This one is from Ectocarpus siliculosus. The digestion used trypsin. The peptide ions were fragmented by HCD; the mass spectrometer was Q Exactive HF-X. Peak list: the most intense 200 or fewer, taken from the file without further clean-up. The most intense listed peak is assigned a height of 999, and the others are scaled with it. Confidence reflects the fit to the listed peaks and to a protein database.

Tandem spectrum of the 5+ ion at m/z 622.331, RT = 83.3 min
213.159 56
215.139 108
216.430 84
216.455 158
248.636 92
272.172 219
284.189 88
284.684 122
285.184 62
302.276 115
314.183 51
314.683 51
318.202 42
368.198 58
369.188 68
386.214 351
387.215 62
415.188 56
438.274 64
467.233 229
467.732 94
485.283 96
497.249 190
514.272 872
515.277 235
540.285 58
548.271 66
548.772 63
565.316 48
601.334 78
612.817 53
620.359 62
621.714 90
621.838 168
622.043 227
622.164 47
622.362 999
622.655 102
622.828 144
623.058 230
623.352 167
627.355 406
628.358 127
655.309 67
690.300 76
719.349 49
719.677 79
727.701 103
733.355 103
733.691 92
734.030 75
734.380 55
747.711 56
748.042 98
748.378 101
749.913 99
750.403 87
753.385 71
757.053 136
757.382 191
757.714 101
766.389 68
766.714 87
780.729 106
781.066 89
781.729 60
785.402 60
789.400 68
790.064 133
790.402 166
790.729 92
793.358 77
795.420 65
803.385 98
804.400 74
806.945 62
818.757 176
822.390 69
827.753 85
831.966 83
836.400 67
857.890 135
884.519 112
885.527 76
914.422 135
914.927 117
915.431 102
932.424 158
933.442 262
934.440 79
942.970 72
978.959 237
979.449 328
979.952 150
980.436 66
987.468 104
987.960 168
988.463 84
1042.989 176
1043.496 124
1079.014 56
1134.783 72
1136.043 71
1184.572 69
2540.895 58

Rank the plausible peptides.
AEVDPNKRAGEMTADEIEKLVAIIQNPR - 99%

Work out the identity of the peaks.
514.27 y4
627.36 y5
386.21 y3
978.96 b18^2+
515.28 y4 isotope
467.23 b13^3+
272.17 y2
497.25 y4-NH3
1042.99 b19^2+
790.40 b22^3+ isotope
914.42 b17^2+
857.89 b16^2+
790.06 b22^3+
628.36 y5 isotope
1043.50 b19^2+ isotope
914.93 b17^2+ isotope
733.36 b20^3+
915.43 b17^2+ 2nd isotope
733.69 b20^3+ isotope
827.75 b23^3+
793.36 b15^2+
734.03 b20^3+ 2nd isotope
1184.57 b22^2+
369.19 y3-NH3
766.39 b21^3+
387.22 y3 isotope
213.16 internal LV
415.19 b4
314.18 y5^2+

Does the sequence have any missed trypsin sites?
3 missed: after K7, R8 and K19.

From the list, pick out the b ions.
b4, b13, b15, b16, b17, b18, b19, b20, b21, b22 and b23.